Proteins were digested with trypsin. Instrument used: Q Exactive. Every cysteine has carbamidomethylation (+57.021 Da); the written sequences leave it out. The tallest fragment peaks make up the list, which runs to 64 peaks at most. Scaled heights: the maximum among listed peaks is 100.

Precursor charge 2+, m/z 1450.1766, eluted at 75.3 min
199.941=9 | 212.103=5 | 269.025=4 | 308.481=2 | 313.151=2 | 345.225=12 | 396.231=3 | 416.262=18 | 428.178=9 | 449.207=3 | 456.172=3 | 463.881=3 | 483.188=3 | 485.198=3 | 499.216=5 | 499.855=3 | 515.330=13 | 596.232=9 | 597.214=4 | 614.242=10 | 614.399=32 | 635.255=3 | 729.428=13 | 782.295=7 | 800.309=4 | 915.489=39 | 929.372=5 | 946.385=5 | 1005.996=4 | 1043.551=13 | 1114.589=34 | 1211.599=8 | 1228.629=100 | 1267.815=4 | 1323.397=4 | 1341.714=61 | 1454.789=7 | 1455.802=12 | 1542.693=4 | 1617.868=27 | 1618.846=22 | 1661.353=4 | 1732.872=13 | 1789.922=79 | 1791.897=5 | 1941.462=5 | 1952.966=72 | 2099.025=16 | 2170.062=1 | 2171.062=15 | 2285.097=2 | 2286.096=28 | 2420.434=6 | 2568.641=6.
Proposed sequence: DPNTGENAFYGDYLINAQGEDVVAGIR via the M+1 peak 90%
Modifications: none; Calculated mass: 2897.3468 Da; Precursor neutral mass: 2898.339 Da (M+1 peak); Residues whose order the peaks leave open: D1-T4, A8-F9, G19-E20, G25-R27
Labelled peaks: {"y12": 1228.63, "y17": 1789.92, "y18": 1952.97, "y13": 1341.71, "y9": 915.49, "y11": 1114.59, "y6": 614.40, "y21 isotope": 2286.10, "y15": 1617.87, "y4": 416.26, "y20": 2171.06, "y5": 515.33, "y7": 729.43, "y16": 1732.87, "y10": 1043.55, "y14 isotope": 1455.80, "y3": 345.23, "b6": 614.24, "b4": 428.18, "b6-18": 596.23, "y12-17": 1211.60, "y14": 1454.79, "b8-17": 782.30, "internal PNTGE": 499.22, "b9-17": 929.37, "internal PN": 212.10, "b9": 946.39, "b6-17": 597.21, "internal FYGD": 483.19, "internal GDYL": 449.21, "b5": 485.20, "internal PNT": 313.15, "y21": 2285.10}